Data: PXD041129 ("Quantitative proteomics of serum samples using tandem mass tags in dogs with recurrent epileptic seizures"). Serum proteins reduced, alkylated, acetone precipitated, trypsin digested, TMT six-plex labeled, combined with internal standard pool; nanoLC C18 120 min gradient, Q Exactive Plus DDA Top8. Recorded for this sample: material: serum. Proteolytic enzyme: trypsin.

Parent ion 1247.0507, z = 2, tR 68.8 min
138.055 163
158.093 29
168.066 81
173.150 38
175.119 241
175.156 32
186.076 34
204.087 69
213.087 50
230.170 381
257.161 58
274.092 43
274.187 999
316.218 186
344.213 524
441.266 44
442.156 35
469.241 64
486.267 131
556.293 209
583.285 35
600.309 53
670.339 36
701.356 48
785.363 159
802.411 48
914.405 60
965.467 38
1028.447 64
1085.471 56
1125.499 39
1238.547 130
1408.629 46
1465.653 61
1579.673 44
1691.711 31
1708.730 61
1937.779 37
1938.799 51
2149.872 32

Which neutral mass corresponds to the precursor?
Neutral mass = 2 × (m/z − 1.00728) = 2492.087 Da.

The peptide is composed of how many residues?
A total of 19 residues.

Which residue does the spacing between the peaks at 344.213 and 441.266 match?
The gap comes to 97.053. The residue that fits is proline (P), residue mass 97.053.

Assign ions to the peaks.
175.12 = y1 | 274.19 = y2 | 486.27 = y4 | 600.31 = y5 | 701.36 = y6 | 802.41 = y7 | 965.47 = y8 | 1125.50 = y9 | 1408.63 = y11 | 1465.65 = y12 | 1708.73 = y14 | 2149.87 = y18 | 344.21 = b1 | 441.27 = b2 | 556.29 = b3 | 670.34 = b4 | 785.36 = b5 | 914.41 = b6 | 1028.45 = b7 | 1085.47 = b8 | 158.09 = y1-NH3 | 257.16 = y2-NH3 | 469.24 = y4-NH3 | 583.29 = y5-NH3 | 316.22 = a1 | 1238.55 = precursor-NH3²⁺ | 213.09 = int. PD | 442.16 = int. PDND | 230.17 = tag ion

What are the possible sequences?
(+229.16)-NPDNDENGPWC(+57.02)YTTNPDVR (confidence 0.99)

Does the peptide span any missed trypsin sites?
No.